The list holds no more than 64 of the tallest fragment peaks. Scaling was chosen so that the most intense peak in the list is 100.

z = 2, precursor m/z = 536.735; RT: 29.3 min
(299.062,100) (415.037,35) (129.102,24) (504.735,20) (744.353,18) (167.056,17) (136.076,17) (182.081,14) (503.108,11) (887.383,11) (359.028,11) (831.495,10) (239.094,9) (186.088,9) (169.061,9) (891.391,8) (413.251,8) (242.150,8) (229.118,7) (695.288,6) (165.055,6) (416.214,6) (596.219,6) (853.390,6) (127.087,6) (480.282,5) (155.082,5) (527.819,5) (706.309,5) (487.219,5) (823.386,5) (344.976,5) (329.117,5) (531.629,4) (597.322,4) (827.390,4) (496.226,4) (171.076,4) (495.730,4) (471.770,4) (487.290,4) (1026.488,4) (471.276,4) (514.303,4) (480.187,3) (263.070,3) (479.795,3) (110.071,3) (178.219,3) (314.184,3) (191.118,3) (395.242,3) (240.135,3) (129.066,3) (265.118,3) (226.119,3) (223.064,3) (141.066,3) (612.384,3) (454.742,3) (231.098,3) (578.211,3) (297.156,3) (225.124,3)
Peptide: GQKVTDDM(ox)Y (prob. 0.99)
Mods: oxidation on M8
Chemical formula: C44H69N11O18S
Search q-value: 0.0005
From protein: Transcriptional regulator QRICH1 (QRICH1, Q2TAL8)
Protein's organism: Homo sapiens
Neutral mass: 1071.455 Da
Residues the ladder does not order: G1-Q2
Peak identities: 136.076 -> imm. Y, 169.061 -> b2-NH3+, 182.081 -> y1+, 186.088 -> b2+, 265.118 -> y2-CH4SO+, 297.156 -> b3-NH3+, 314.184 -> b3+, 329.117 -> y2+, 395.242 -> b4-H2O+, 413.251 -> b4+, 504.735 -> p-CH4SO++, 514.303 -> b5+, 596.219 -> y5-CH4SO+, 695.288 -> y6-CH4SO+, 744.353 -> b7+, 823.386 -> y7-CH4SO+, 827.390 -> b8-CH4SO+, 887.383 -> y7+, 891.391 -> b8+

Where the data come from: Taxonomy: Homo sapiens. Undigested sample; no protease applied. Fragmentation: HCD; instrument: Orbitrap Fusion Lumos.